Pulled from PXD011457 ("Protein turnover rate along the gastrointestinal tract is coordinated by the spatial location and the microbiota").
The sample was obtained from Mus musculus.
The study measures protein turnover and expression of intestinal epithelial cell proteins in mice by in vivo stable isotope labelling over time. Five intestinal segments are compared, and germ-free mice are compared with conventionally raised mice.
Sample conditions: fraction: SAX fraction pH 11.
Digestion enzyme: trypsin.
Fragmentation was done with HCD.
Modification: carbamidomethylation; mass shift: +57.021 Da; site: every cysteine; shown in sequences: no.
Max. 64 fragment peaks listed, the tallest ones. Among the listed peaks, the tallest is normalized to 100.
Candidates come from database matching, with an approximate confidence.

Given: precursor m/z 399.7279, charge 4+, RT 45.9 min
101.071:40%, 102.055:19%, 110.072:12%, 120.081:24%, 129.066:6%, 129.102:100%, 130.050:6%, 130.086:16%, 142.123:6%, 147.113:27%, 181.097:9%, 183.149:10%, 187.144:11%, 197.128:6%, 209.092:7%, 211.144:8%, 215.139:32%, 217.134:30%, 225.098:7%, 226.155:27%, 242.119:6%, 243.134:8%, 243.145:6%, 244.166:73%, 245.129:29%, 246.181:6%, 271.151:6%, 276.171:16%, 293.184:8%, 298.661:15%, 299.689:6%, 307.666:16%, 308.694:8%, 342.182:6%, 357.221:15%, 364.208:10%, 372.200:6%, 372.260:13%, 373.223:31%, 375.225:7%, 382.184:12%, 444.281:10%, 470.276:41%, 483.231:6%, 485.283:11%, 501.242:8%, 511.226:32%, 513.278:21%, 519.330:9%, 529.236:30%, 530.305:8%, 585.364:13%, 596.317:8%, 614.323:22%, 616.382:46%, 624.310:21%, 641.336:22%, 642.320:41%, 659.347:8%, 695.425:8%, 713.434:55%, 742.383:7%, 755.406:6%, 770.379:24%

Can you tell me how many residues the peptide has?
Peptide length = 13 residues.

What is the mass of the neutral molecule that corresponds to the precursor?
Evaluating 4 × (m/z − 1.00728) gives 1594.882 Da.

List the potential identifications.
LENREIQPPFKPK, probability 0.99

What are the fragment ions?
m/z 147.113: y(1)
m/z 244.166: y(2)
m/z 372.260: y(3)
m/z 519.330: y(4)
m/z 616.382: y(5)
m/z 308.694: y(5)(2+)
m/z 713.434: y(6)
m/z 357.221: y(6)(2+)
m/z 243.134: b(2)
m/z 513.278: b(4)
m/z 642.320: b(5)
m/z 755.406: b(6)
m/z 129.102: y(1)-H2O
m/z 130.086: y(1)-NH3
m/z 226.155: y(2)-H2O
m/z 624.310: b(5)-H2O
m/z 215.139: a(2)
m/z 485.283: a(4)
m/z 614.323: a(5)
m/z 342.182: int PPF
m/z 373.223: int PFK
m/z 470.276: int PPFK
m/z 529.236: int ENRE
m/z 101.071: imm Q
m/z 102.055: imm E
m/z 120.081: imm F

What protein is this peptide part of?
Protein kinase C alpha type (Prkca, P20444), residues 605 to 617.

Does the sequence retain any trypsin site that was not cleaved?
Missed cleavages: 1; C-terminal to R4.